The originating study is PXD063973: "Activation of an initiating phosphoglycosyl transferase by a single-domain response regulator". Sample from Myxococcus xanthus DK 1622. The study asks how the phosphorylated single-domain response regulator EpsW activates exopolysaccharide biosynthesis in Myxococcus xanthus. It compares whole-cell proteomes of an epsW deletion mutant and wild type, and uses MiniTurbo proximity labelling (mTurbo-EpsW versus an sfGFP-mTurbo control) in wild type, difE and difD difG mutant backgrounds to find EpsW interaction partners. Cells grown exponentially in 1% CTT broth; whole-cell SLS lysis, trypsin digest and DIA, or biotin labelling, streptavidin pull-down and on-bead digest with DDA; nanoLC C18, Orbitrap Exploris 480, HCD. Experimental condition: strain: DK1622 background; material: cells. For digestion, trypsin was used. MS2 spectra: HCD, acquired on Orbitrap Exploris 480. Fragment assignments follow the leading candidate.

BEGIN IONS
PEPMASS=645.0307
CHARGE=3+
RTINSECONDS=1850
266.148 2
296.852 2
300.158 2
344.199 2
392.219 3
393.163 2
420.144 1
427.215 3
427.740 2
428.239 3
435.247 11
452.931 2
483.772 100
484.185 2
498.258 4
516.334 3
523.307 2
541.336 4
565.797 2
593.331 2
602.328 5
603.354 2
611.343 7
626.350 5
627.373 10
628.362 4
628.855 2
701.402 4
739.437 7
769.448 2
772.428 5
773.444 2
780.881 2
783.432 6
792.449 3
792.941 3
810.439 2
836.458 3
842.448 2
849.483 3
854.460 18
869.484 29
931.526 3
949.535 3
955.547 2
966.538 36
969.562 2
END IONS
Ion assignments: 602.328 y5, 701.402 y6, 772.428 y7, 869.484 y8, 435.247 y8 2+, 966.538 y9, 483.772 y9 2+, 783.432 b7, 392.219 b7 2+, 854.460 b8, 427.740 b8 2+, 836.458 b8-H2O, 949.535 b9-H2O, 266.148 internal PPA, 300.158 internal LDA, 498.258 internal PTLDA, 611.343 internal PTLDAL
Best candidate: DLKPTLDALPPAVQEAVR, 0.90
PTMs: none
Precursor mass error: +1.2 ppm
Explained intensity: 74%
Source protein: Lipoprotein (MXAN_3698, Q1D638)
Precursor neutral mass: 1932.070 Da
Order taken from the database: D1-D7, Q14-R18